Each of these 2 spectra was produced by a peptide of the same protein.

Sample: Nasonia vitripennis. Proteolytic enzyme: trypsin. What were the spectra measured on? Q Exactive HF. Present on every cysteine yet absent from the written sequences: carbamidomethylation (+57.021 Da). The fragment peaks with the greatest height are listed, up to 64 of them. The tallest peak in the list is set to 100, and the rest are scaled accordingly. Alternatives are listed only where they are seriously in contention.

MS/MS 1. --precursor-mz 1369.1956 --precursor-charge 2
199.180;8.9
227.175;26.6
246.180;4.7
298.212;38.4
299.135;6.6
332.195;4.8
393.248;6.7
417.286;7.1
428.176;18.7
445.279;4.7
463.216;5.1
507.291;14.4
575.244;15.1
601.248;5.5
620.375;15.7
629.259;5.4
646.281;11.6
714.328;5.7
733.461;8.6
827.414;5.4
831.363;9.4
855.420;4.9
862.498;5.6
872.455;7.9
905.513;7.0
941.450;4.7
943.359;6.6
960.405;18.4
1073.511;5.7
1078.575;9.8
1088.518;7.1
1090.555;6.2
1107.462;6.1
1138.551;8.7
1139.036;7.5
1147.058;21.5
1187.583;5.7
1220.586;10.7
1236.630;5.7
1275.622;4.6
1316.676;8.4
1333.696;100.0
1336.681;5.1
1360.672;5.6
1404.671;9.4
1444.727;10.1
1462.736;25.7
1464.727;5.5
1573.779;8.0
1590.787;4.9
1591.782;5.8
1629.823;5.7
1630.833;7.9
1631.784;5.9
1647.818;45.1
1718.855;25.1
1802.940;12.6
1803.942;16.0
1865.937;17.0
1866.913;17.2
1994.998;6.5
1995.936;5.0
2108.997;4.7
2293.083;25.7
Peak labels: 199.180 a2, 227.175 b2, 246.180 y2, 298.212 b3, 299.135 internal PSN, 332.195 internal LAF, 393.248 y3, 417.286 a4, 428.176 internal PSNE, 445.279 b4, 507.291 y4, 575.244 internal PSNEF, 601.248 internal PGTSEE, 620.375 y5, 646.281 internal PSNEFA, 733.461 y6, 855.420 b8-NH3, 862.498 y7, 872.455 b8, 1078.575 y9, 1090.555 b10, 1138.551 y21-NH3++, 1147.058 y21++, 1220.586 y22++, 1236.630 y11, 1275.622 b12, 1316.676 y12-NH3, 1333.696 y12, 1360.672 p-NH3++, 1404.671 b13, 1444.727 y13-H2O, 1462.736 y13, 1573.779 y14-NH3, 1590.787 y14, 1591.782 y14 isotope, 1629.823 y15-H2O, 1630.833 y15-H2O isotope, 1647.818 y15, 1718.855 y16, 1865.937 y17, 2108.997 y19, 2293.083 y21
Candidate: ILAFPSNEFAGQEPGTSEEILNFVK, very strong, 99%

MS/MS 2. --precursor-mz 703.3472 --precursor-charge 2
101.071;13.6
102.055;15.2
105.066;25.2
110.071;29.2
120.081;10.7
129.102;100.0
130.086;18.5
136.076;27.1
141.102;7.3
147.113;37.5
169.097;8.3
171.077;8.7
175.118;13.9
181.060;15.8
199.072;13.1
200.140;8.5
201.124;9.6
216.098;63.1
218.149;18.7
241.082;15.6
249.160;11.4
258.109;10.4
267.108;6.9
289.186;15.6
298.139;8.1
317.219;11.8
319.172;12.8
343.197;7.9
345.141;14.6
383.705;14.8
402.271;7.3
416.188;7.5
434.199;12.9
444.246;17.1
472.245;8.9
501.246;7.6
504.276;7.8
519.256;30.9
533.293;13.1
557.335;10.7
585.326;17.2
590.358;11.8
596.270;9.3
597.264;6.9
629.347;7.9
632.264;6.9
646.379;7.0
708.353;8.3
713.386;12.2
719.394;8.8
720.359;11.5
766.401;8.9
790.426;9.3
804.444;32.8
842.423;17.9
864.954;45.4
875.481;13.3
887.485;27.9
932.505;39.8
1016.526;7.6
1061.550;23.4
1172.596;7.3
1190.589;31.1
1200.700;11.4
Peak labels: 101.071 immonium Q, 102.055 immonium E, 129.102 y1-H2O, 130.086 y1-NH3, 147.113 y1, 199.072 b2-NH3, 216.098 b2, 258.109 internal EGA, 317.219 y3, 343.197 internal AGTI, 345.141 b3, 533.293 y5, 629.347 y6-NH3, 646.379 y6, 804.444 y8, 875.481 y9, 932.505 y10, 1061.550 y11, 1190.589 y12
Candidate: SQEEGAGTITDGIK, very strong, 99%

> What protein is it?
Glutathione peroxidase (100114603, A0A7M7G8T9).

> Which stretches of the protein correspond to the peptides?
ILAFPSNEFAGQEPGTSEEILNFVK (107-131), SQEEGAGTITDGIK (159-172).

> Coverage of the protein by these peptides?
Sequence coverage: 39/207 residues, 19%.